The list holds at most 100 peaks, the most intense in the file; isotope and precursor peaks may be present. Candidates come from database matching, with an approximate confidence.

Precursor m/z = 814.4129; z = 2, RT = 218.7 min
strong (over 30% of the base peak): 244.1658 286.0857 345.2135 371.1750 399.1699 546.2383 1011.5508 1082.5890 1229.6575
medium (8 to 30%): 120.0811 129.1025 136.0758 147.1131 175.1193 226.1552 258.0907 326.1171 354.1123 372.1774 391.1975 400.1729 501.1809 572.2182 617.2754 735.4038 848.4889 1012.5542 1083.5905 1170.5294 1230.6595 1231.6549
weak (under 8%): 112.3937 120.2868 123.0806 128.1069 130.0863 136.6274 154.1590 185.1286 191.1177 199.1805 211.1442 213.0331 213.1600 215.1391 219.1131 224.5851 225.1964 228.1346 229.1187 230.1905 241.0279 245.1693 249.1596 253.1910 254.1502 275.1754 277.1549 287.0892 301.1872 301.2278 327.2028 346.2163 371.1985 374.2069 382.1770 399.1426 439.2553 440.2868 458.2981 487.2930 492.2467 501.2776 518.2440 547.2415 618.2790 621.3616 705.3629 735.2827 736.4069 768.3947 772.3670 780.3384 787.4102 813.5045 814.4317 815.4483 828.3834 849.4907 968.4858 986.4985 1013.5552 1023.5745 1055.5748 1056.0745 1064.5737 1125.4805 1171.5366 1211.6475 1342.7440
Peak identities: 147.1131 [y1] | 244.1658 [y2] | 345.2135 [y3] | 458.2981 [y4] | 621.3616 [y5] | 735.4038 [y6] | 848.4889 [y7] | 1011.5508 [y8] | 1082.5890 [y9] | 1229.6575 [y10] | 1342.7440 [y11] | 286.0857 [b2] | 399.1699 [b3] | 546.2383 [b4] | 617.2754 [b5] | 780.3384 [b6] | 1170.5294 [b9] | 129.1025 [y1-H2O] | 130.0863 [y1-NH3] | 226.1552 [y2-H2O] | 327.2028 [y3-H2O] | 440.2868 [y4-H2O] | 1064.5737 [y9-H2O] | 1211.6475 [y10-H2O] | 258.0907 [a2] | 371.1750 [a3] | 518.2440 [a4] | 191.1177 [int FA-CO] | 215.1391 [int LT] | 219.1131 [int FA] | 228.1346 [int LN] | 249.1596 [int YL-CO] | 277.1549 [int YL] | 382.1770 [int FAY] | 391.1975 [int YLN] | 492.2467 [int NYLT] | 120.0811 [Imm-F] | 136.0758 [Imm-Y] | 245.1693 [y2 13C] | 287.0892 [b2 13C] | 346.2163 [y3 13C] | 372.1774 [a3 13C] | 400.1729 [b3 13C] | 547.2415 [b4 13C] | 618.2790 [b5 13C] | 736.4069 [y6 13C] | 849.4907 [y7 13C] | 1012.5542 [y8 13C] | 1013.5552 [y8 13C2] | 1083.5905 [y9 13C] | 1171.5366 [b9 13C] | 1230.6595 [y10 13C] | 1231.6549 [y10 13C2]
Leading candidate: C[Nethylmaleimide]GIFAYLNYLTPK [0.99]
Modifications: N-ethylmaleimide on C1
Elemental formula: C78H114N16O20S
Theoretical neutral mass: 1626.8116 Da
Intensity explained: 80%
Backbone bonds with an ion: 11 of 12
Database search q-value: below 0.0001
Precursor neutral mass: 1626.811 Da
Residues the ladder does not order: C1-G2

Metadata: This sample is of Drosophila melanogaster origin. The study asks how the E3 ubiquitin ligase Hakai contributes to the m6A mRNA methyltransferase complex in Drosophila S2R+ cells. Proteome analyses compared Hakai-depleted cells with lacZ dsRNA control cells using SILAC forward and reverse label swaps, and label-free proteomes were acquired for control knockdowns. Sample conditions: strain: S2R+; material: cells; genotype: control knockdown (lacZ dsRNA). The protease here was trypsin. Spectra were recorded on Q Exactive Plus using HCD fragmentation.